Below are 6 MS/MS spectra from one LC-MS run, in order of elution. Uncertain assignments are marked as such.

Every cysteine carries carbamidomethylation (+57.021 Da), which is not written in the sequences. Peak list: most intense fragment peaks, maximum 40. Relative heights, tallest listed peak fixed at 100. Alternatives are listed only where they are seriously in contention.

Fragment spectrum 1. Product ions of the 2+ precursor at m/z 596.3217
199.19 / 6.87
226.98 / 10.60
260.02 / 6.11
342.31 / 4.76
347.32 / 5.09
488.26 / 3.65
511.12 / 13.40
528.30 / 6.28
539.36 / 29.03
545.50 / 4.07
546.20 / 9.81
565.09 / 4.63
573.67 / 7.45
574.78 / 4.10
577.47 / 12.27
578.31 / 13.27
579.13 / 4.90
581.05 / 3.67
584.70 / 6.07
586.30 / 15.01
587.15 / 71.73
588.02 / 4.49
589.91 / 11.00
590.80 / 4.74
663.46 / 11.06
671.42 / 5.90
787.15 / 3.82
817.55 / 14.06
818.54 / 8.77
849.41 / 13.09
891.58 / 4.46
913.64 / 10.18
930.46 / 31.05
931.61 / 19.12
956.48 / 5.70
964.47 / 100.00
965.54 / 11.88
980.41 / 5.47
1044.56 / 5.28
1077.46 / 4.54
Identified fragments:
b2 260.02
y3 347.32
b4 488.26
y9²⁺ 546.20
precursor-H2O²⁺ 586.30
precursor-NH3²⁺ 587.15
y7 817.55
y7 iso1 818.54
y8 930.46
y8 iso1 931.61
b8 956.48
Possible sequences:
* VCIDNQILSK selected as M+2, 99%
Intensity explained: 37%
Bond coverage: 6 of 9

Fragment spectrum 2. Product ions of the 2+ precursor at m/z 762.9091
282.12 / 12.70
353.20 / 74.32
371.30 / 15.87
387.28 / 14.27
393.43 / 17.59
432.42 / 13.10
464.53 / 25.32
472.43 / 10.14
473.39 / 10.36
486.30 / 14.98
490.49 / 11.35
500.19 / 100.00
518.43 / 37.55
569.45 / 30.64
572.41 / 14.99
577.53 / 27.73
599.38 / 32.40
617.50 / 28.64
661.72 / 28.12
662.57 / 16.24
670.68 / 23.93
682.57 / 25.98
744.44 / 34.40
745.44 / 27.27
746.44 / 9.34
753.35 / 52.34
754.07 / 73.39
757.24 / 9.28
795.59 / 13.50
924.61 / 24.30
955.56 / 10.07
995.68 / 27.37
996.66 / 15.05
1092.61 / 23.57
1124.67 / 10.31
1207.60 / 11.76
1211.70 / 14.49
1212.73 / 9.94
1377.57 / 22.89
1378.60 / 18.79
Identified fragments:
y4 432.42
y5 569.45
a6 572.41
y12²⁺ 670.68
y6 682.57
precursor-H2O²⁺ 753.35
y7 795.59
y8 924.61
b9 955.56
y9 995.68
y9 iso1 996.66
b10 1092.61
y10 1124.67
b11 1207.60
y11 1211.70
y11 iso1 1212.73
Possible sequences:
* LAQSEAEILHDAVK selected as M+1, 99%
Intensity explained: 32%
Bond coverage: 10 of 13

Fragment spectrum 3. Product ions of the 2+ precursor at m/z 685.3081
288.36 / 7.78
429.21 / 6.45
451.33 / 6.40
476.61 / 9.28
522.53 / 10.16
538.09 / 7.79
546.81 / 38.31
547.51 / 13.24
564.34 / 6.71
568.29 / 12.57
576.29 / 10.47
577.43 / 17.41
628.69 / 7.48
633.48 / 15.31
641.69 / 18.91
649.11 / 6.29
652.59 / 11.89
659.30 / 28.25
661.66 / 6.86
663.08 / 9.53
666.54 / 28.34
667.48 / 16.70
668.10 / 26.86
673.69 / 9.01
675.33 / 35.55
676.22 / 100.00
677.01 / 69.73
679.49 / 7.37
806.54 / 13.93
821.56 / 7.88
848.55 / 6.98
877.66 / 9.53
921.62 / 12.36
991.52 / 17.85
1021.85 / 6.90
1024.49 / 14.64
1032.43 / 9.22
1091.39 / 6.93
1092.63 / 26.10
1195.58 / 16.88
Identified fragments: no assignments
Possible sequences: no reliable match

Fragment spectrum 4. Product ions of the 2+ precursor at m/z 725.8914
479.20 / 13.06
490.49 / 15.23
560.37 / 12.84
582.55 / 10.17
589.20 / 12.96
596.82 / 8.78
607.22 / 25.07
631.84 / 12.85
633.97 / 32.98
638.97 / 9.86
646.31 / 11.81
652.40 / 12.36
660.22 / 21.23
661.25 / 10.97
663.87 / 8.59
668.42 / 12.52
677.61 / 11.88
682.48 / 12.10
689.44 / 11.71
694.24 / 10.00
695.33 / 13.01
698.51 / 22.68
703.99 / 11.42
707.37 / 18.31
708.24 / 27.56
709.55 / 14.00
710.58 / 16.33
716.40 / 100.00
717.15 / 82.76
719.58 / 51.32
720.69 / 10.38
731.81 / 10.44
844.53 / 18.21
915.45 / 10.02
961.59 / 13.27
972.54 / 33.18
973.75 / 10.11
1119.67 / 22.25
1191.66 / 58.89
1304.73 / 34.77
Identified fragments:
b4 479.20
y4 490.49
y10²⁺ 560.37
b6 607.22
y11²⁺ 633.97
y12²⁺ 677.61
y6 716.40
y7 844.53
y8 915.45
b9 961.59
y9 972.54
y10 1119.67
b11 1191.66
b12 1304.73
Possible sequences:
* PSFFGAKPEMVIK, 99%
Intensity explained: 47%
Bond coverage: 10 of 12

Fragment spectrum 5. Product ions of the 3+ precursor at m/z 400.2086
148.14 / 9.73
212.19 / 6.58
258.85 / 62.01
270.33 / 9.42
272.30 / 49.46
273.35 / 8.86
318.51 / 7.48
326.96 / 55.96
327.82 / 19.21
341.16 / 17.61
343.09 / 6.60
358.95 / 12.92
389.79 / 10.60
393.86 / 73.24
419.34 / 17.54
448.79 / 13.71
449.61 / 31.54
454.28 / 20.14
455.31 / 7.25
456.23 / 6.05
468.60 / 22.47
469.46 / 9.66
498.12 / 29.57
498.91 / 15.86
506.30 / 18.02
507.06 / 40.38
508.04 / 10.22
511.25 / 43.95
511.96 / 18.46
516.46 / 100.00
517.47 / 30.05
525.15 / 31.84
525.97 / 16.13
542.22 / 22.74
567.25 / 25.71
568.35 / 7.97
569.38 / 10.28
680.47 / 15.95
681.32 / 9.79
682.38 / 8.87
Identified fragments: no assignments
Possible sequences: no peptide assigned

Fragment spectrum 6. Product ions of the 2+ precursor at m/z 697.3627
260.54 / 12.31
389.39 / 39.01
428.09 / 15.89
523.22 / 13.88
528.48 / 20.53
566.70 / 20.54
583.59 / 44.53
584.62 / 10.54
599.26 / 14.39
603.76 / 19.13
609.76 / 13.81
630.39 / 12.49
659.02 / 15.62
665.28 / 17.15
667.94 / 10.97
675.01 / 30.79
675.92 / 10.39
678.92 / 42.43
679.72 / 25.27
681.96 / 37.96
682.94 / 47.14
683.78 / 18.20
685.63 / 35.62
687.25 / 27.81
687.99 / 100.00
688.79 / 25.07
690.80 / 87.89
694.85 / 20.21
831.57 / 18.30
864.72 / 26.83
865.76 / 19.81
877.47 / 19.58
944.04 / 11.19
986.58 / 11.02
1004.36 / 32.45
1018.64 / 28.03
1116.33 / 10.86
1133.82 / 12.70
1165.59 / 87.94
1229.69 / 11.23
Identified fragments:
y2 260.54
y3 389.39
y9²⁺ 583.59
precursor-H2O²⁺ 687.99
b8-H2O 986.58
b8 1004.36
y8 1018.64
b9 1133.82
y9 1165.59
b10-NH3 1229.69
Possible sequences:
* NLFNDWTIELK selected as M+1, 98%
Intensity explained: 35%
Bond coverage: 4 of 10

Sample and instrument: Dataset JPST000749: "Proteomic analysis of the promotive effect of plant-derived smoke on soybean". Protein extraction and digestion followed by LC-MS/MS on an LTQ Orbitrap. Experimental condition: organism: Glycine max (soybean). enzyme=trypsin. Instrument of acquisition: LTQ Orbitrap. Fragments were measured at unit resolution, so match them within 0.5 m/z.